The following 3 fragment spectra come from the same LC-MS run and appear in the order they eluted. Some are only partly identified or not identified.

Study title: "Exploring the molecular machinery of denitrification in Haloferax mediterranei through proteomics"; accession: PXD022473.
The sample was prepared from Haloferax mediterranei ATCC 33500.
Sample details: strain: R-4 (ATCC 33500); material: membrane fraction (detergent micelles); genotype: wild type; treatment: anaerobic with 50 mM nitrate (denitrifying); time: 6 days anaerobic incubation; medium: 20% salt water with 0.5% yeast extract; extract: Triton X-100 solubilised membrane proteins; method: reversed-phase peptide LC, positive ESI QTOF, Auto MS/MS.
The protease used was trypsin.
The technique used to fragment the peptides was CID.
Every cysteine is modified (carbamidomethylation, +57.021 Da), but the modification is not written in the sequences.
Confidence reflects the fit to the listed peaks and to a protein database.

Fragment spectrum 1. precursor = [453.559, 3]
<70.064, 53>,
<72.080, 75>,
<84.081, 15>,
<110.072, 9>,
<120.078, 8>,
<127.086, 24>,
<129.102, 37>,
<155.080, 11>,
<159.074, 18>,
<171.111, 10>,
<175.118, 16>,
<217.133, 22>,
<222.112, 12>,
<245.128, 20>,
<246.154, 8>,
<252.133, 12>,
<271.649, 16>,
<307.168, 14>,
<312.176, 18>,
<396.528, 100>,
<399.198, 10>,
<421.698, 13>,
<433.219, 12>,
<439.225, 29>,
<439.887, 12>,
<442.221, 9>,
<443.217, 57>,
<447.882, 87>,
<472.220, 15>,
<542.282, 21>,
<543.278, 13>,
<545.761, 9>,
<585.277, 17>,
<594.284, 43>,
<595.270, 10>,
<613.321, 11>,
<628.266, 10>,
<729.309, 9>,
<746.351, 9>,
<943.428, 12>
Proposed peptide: no peptide assigned

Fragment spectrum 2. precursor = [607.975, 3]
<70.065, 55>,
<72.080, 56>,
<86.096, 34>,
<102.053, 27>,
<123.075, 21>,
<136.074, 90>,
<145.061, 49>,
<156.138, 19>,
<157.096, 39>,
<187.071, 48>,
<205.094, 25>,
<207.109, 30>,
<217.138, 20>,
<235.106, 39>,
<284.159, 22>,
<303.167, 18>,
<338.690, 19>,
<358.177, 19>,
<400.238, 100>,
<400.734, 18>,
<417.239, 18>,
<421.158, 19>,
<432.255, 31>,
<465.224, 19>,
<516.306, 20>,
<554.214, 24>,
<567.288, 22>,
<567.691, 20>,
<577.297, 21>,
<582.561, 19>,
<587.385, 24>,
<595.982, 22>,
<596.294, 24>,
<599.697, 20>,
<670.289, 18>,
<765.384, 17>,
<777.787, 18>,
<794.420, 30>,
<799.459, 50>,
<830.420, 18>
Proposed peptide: unknown

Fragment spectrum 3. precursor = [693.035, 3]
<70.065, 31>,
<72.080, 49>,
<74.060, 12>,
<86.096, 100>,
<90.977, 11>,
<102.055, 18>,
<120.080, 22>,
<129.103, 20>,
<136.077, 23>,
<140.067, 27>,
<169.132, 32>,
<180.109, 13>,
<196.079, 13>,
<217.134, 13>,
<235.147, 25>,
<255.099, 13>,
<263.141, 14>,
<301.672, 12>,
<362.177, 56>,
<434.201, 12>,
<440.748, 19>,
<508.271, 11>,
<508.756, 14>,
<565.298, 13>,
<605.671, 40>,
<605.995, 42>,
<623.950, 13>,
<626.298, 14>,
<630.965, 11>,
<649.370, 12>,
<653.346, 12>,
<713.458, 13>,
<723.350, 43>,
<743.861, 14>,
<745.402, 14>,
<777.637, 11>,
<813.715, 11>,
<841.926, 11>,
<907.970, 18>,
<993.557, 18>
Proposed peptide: YVPVELVDVAGLVPGAHEGR
Confidence: 50%
Peaks accounted for: imm L/I (86.096), y7++ (362.177), imm V (72.080), y7+ (723.350), imm P (70.065), a2+ (235.147), imm Y (136.077), imm E (102.055), y18++ (907.970), y15++ (745.402), y6+ (626.298), b2+ (263.141), int. PVELVD (653.346)